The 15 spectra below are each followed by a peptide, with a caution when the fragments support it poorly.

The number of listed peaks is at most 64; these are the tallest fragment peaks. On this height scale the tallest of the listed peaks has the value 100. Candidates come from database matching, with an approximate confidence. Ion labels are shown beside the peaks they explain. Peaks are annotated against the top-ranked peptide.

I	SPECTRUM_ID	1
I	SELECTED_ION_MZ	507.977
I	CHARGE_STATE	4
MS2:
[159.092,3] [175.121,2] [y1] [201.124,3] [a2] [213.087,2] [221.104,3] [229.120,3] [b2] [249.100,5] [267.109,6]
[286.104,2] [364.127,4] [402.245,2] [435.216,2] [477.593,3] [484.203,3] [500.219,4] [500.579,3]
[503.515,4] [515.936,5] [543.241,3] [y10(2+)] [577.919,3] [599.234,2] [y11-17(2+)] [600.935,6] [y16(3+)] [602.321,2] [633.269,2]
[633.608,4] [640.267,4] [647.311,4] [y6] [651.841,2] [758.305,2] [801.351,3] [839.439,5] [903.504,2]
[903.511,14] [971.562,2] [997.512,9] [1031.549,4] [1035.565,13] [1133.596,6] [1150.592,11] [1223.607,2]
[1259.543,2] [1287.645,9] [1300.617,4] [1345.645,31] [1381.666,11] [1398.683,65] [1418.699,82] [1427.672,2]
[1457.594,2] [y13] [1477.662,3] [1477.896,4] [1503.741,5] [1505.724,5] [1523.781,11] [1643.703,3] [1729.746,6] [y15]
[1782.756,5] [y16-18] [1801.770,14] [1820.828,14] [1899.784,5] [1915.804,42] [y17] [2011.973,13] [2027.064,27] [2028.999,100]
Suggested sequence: IDASK(cam)NEEDEGHSNSSPR
Est. probability: 30%

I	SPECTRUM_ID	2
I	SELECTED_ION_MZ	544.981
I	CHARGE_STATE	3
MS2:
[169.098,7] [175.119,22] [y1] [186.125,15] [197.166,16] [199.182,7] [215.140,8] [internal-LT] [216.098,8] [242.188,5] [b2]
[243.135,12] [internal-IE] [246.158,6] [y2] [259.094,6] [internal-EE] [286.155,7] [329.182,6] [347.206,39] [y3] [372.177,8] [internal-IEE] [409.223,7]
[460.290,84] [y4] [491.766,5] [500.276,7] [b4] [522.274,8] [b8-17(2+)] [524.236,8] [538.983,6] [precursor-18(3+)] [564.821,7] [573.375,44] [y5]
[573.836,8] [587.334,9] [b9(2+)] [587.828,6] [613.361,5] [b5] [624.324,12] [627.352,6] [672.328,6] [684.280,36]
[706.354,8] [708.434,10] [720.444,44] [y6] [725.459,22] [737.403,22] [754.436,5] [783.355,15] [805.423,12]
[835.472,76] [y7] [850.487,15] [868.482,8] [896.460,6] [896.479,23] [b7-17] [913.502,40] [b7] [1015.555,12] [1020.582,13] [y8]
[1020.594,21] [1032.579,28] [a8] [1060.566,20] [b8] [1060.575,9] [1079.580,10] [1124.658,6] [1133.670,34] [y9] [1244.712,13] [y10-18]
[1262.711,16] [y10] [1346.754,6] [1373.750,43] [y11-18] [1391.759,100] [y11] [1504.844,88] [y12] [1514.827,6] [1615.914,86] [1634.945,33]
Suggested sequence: KIEEIK(cam)DFLLTAR
Est. probability: 75%

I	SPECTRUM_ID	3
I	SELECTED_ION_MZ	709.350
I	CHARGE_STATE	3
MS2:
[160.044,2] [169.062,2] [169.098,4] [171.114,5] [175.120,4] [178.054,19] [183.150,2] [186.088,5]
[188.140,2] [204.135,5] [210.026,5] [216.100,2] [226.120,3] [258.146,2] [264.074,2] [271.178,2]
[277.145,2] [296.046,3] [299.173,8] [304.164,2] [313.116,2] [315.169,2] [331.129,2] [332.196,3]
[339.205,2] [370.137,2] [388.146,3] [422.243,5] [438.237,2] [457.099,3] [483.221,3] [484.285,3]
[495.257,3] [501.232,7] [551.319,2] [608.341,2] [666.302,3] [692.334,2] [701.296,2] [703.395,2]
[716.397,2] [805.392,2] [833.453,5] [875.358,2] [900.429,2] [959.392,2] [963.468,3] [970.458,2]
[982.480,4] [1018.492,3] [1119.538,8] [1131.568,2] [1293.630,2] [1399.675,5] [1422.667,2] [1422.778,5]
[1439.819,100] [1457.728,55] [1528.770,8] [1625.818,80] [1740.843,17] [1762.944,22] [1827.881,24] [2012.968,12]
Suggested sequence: unassigned

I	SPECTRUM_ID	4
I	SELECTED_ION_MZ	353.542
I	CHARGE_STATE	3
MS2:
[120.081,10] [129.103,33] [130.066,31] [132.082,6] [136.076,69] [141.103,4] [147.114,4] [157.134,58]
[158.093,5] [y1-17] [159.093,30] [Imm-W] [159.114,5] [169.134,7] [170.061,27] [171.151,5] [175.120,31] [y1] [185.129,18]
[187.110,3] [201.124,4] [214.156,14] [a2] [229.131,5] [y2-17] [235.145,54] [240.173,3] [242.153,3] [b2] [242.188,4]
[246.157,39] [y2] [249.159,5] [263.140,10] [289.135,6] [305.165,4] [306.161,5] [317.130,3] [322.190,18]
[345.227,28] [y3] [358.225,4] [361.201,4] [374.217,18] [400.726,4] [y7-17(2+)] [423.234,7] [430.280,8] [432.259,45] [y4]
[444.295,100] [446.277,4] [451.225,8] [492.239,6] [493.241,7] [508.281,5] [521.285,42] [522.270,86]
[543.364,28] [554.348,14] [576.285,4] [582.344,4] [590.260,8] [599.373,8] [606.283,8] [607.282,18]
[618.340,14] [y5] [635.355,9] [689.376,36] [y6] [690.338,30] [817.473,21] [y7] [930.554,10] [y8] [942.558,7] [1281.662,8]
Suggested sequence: (cam)-ALKAWSVAR
Est. probability: 70%
Other possibilities: ALK(cam)AWSVAR (prob. 10%)
Localization is not certain.

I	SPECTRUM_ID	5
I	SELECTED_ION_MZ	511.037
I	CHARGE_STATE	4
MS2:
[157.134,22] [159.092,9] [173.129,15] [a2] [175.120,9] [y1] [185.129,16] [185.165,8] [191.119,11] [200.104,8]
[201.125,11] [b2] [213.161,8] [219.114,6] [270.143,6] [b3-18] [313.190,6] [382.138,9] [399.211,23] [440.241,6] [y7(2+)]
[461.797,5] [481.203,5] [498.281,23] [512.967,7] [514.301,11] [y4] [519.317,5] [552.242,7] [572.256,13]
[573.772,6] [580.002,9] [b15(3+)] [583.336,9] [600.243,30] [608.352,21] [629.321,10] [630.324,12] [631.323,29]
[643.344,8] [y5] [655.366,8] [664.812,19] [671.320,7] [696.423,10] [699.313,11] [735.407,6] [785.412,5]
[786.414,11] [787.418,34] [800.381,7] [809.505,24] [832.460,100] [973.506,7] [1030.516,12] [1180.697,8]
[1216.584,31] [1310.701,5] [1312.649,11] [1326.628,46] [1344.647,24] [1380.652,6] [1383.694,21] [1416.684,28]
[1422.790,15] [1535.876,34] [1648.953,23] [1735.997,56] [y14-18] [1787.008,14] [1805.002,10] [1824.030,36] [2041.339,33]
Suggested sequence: LSSLIILMPH(cam)HVEPLER
Est. probability: 20%
Other possibilities: LSSLIILM(cam)PHHVEPLER (prob. 10%)
Localization is not certain.

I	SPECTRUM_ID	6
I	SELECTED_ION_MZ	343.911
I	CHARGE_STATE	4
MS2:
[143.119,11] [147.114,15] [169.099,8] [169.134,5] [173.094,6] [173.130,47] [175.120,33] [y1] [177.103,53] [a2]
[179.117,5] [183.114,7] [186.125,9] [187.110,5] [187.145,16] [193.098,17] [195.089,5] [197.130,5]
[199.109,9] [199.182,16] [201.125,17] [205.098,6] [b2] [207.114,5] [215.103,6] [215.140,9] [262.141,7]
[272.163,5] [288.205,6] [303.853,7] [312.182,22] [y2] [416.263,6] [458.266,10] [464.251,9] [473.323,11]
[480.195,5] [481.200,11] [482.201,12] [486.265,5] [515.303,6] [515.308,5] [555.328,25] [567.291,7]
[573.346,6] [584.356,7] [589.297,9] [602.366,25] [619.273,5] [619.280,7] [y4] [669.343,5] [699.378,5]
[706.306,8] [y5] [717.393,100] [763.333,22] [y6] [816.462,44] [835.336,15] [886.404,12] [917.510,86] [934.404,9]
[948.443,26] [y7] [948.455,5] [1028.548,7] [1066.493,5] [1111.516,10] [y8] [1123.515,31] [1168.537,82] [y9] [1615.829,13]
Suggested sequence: GFGYK(cam)GSC(cam)FHR
Est. probability: 60%
Other possibilities: (cam)-GFGYKGSC(cam)FHR (prob. 15%)
Localization is not certain.

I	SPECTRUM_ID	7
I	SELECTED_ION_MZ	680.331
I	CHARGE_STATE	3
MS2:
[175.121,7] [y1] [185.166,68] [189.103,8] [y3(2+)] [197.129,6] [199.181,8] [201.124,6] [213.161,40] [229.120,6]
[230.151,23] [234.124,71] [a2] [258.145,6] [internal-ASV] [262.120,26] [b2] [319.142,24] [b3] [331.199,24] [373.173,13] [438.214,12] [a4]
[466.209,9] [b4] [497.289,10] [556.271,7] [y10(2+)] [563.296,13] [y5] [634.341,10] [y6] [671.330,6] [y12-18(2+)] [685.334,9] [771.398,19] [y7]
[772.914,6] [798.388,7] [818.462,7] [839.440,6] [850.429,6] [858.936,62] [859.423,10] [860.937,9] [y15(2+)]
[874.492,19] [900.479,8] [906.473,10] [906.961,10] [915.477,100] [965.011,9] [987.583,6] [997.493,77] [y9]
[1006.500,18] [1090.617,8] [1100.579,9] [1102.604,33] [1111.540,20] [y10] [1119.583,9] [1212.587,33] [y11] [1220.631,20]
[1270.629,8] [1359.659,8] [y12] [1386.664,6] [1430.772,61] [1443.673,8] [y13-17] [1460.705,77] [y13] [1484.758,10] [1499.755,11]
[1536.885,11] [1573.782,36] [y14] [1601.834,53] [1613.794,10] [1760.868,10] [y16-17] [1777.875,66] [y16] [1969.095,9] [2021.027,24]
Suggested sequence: (cam)-GFGFITFTNPEHASVAMR
Est. probability: 65%

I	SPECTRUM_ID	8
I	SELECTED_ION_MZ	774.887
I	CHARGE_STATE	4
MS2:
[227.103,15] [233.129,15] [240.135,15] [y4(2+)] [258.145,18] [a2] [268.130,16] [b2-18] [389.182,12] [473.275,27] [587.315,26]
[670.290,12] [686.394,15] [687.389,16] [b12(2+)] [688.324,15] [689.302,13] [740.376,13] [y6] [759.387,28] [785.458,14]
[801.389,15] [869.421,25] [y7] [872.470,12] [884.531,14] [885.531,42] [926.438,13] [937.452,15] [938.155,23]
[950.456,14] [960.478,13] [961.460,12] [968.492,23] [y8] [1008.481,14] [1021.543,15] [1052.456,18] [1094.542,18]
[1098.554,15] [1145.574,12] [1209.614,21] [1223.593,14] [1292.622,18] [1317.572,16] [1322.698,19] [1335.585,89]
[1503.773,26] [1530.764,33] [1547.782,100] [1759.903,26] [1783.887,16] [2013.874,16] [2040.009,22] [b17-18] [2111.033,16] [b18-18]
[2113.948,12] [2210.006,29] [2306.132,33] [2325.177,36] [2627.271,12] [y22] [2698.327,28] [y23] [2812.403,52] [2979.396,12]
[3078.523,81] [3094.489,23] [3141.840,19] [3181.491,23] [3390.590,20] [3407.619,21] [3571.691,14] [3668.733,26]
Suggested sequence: (cam)-EVLAGRPLFPHVLC(cam)HNC(cam)AVEFNFGQK
Est. probability: 25%
Other possibilities: E(cam)VLAGRPLFPHVLC(cam)HNC(cam)AVEFNFGQK (prob. 10%)
Localization is not certain.

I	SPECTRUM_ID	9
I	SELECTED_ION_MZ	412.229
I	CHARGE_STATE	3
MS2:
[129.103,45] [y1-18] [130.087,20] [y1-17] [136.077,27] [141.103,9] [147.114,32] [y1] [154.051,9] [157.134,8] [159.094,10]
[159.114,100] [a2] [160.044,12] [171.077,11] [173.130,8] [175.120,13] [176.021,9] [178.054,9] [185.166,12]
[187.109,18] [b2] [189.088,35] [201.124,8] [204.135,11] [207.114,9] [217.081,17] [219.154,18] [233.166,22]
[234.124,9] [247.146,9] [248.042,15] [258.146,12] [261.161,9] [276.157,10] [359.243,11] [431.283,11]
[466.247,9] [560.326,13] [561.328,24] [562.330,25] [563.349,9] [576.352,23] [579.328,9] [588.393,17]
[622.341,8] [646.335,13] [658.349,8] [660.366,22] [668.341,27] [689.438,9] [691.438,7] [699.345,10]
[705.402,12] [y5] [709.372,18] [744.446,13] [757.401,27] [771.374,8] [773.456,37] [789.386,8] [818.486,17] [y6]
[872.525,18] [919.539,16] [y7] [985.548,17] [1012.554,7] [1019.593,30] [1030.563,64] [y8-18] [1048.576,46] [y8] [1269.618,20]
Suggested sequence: SVETLK(cam)EMIK
Est. probability: 35%
Other possibilities: SVETLKEM(cam)IK (prob. 30%); SVETLKE(cam)MIK (prob. 10%)
Localization is not certain.

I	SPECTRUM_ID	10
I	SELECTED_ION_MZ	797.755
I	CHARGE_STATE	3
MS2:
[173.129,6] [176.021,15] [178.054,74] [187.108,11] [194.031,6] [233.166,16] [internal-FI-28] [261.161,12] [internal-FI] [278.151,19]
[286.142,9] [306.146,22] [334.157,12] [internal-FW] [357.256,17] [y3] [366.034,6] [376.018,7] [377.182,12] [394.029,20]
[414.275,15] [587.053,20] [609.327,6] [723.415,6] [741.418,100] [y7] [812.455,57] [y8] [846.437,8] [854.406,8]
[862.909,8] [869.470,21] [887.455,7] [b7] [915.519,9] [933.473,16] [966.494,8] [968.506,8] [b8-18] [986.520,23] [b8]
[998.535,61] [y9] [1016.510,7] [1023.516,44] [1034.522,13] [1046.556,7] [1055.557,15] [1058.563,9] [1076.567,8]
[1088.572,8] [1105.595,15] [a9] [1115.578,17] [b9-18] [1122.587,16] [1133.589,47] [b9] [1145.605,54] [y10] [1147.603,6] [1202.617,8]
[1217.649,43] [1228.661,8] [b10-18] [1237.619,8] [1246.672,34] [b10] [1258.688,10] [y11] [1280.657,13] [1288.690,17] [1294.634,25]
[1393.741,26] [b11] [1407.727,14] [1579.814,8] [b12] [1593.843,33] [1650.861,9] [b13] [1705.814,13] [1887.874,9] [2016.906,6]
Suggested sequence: ESK(cam)KEDLVFIFWAPESAPLK
Est. probability: 15%
Other possibilities: ESKK(cam)EDLVFIFWAPESAPLK (prob. 15%)
Localization is not certain.

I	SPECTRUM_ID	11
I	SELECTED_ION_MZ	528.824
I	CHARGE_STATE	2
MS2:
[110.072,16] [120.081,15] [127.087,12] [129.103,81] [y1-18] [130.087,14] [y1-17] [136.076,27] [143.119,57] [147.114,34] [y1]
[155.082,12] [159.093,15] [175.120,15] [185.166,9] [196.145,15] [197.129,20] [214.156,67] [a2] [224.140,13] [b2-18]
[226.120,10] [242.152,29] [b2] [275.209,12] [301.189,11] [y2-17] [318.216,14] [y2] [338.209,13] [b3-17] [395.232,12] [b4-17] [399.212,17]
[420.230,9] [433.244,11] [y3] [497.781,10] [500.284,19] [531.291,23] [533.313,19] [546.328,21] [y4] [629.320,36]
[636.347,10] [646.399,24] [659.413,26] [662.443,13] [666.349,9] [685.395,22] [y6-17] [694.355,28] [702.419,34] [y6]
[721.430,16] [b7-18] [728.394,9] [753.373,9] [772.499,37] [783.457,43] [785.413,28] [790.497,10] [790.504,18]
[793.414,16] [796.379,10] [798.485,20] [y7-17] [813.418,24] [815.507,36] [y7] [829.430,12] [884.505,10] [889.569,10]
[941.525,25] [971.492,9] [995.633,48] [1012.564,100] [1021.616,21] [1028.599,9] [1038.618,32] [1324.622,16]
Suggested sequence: QILGVIDK(carb)K
Est. probability: 90%

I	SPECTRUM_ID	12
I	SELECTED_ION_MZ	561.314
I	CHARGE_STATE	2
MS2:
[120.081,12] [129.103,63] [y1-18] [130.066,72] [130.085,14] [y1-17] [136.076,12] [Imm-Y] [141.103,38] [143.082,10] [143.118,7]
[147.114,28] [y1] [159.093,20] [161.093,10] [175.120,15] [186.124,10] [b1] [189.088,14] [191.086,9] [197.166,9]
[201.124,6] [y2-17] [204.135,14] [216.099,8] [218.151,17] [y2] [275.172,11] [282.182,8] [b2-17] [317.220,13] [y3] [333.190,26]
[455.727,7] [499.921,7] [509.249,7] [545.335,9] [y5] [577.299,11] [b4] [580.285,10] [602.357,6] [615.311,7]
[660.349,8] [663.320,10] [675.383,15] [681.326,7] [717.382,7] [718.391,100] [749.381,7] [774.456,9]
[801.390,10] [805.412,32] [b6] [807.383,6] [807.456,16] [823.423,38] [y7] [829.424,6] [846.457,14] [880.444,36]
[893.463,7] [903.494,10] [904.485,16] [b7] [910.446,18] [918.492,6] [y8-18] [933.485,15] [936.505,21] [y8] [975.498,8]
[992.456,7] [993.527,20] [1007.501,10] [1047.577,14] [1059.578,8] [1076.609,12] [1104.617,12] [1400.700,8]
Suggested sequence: (cam)-KLYDIDVAK
Est. probability: 45%
Other possibilities: K(cam)LYDIDVAK (prob. 30%)
Localization is not certain.

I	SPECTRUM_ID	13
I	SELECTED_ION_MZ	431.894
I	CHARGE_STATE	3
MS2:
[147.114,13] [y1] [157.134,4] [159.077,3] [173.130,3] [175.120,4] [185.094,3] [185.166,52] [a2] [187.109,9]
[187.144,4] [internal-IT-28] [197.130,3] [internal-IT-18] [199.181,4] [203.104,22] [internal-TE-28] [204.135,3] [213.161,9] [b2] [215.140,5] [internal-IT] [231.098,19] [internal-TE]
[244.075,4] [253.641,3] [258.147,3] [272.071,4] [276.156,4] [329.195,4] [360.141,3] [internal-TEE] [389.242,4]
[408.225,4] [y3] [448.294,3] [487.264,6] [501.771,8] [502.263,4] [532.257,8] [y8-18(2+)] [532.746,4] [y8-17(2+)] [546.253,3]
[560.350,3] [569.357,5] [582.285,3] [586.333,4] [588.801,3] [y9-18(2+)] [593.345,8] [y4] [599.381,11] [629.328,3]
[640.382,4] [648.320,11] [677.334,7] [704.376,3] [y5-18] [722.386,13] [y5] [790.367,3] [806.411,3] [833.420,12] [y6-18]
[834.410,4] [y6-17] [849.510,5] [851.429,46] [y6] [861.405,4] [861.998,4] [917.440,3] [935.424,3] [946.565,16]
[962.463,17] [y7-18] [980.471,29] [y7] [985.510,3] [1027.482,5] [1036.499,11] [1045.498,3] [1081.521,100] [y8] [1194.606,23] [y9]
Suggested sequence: VITEEEK(cam)NFK
Est. probability: 70%

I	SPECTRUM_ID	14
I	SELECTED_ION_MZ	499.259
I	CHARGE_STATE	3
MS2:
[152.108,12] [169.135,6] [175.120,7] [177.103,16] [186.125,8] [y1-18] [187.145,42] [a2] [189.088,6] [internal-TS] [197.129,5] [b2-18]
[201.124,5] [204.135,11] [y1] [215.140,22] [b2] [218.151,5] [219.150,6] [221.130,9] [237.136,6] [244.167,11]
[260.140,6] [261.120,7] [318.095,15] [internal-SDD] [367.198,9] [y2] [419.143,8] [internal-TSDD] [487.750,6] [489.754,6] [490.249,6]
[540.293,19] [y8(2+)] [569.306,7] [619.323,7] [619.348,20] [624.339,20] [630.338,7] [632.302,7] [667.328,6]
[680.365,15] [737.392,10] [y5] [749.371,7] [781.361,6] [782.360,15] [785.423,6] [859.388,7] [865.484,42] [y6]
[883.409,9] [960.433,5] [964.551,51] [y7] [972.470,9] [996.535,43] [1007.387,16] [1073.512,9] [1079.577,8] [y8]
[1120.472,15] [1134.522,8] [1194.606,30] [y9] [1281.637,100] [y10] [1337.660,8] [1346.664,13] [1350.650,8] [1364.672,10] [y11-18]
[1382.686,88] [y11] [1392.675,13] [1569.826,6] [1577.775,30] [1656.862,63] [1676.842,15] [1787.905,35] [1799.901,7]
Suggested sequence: LTSDDVKEQIYK(cam)
Est. probability: 45%
Other possibilities: LTSDDVK(cam)EQIYK (prob. 25%)
Localization is not certain.

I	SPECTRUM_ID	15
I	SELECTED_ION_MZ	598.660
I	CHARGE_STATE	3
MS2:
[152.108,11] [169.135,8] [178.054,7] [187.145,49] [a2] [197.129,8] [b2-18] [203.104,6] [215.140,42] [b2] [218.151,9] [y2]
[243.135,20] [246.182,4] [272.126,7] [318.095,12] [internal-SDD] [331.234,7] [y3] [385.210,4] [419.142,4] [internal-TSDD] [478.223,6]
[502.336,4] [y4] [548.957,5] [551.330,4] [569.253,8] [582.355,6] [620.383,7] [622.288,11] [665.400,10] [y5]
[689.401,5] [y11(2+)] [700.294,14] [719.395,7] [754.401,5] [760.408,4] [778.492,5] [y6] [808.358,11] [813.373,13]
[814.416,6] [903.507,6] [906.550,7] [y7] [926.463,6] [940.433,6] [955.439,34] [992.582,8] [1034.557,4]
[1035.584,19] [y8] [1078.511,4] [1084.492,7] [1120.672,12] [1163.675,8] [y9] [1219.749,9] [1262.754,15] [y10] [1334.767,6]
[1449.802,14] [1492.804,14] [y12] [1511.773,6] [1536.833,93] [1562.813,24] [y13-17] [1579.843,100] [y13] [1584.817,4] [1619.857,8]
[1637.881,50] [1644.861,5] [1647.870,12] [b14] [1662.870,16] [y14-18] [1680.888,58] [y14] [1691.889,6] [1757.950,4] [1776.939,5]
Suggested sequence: LTSDDVKEQIYK(carb)LAK
Est. probability: 90%

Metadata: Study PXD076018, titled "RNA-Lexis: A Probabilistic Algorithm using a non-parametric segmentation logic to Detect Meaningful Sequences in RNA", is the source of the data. organism=Homo sapiens. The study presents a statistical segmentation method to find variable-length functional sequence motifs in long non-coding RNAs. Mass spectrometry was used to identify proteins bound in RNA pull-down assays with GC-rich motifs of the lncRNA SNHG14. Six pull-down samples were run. The digestion used trypsin. The mass spectrometer was Orbitrap Exploris 480. Fragment peaks have been charge-reduced to 1+ wherever their charge could be determined.